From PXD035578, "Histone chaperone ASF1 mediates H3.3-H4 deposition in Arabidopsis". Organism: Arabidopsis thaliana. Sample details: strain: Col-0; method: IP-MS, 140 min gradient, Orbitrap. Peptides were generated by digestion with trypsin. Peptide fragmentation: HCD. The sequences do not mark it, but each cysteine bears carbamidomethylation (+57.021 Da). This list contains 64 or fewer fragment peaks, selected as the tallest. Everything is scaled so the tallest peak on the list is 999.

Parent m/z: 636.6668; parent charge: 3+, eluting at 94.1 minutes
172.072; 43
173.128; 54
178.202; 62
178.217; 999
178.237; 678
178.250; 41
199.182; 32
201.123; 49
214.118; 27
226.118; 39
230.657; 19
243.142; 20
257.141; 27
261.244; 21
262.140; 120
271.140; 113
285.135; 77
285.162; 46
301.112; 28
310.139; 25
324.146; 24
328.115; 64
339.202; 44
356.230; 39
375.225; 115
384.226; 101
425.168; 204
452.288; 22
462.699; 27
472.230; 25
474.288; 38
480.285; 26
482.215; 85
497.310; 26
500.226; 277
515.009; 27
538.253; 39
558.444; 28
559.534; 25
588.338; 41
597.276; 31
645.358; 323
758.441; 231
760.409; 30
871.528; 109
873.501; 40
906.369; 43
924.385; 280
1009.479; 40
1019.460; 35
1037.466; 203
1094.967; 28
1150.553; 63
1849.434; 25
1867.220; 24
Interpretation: HFSQPPDDLLIGNVIDK
Probability correct: 0.99
Elemental formula: C86H134N22O27
Monoisotopic mass: 1906.9789 Da
Precursor error: -0.2 ppm
Intensity explained: 54%
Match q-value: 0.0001
Observed mass: 1906.979 Da
Peak labels:
172.072; 43 <internal GN>
173.128; 54 <unknown>
178.202; 62 <unknown>
178.217; 999 <unknown>
178.237; 678 <unknown>
178.250; 41 <unknown>
199.182; 32 <unknown>
201.123; 49 <unknown>
214.118; 27 <internal NV>
226.118; 39 <internal QP>
230.657; 19 <unknown>
243.142; 20 <unknown>
257.141; 27 <a2>
261.244; 21 <unknown>
262.140; 120 <y2>
271.140; 113 <internal GNV>
285.135; 77 <b2>
285.162; 46 <unknown>
301.112; 28 <unknown>
310.139; 25 <internal PPD>
324.146; 24 <unknown>
328.115; 64 <internal PDD>
339.202; 44 <unknown>
356.230; 39 <unknown>
375.225; 115 <y3>
384.226; 101 <internal IGNV>
425.168; 204 <internal PPDD>
452.288; 22 <unknown>
462.699; 27 <b8²⁺>
472.230; 25 <a4>
474.288; 38 <y4>
480.285; 26 <unknown>
482.215; 85 <b4-H2O>
497.310; 26 <unknown>
500.226; 277 <b4>
515.009; 27 <unknown>
538.253; 39 <internal PPDDL>
558.444; 28 <unknown>
559.534; 25 <unknown>
588.338; 41 <y5>
597.276; 31 <b5>
645.358; 323 <y6>
758.441; 231 <y7>
760.409; 30 <y14-NH3²⁺>
871.528; 109 <y8>
873.501; 40 <unknown>
906.369; 43 <b8-H2O>
924.385; 280 <b8>
1009.479; 40 <a9>
1019.460; 35 <b9-H2O>
1037.466; 203 <b9>
1094.967; 28 <unknown>
1150.553; 63 <b10>
1849.434; 25 <unknown>
1867.220; 24 <unknown>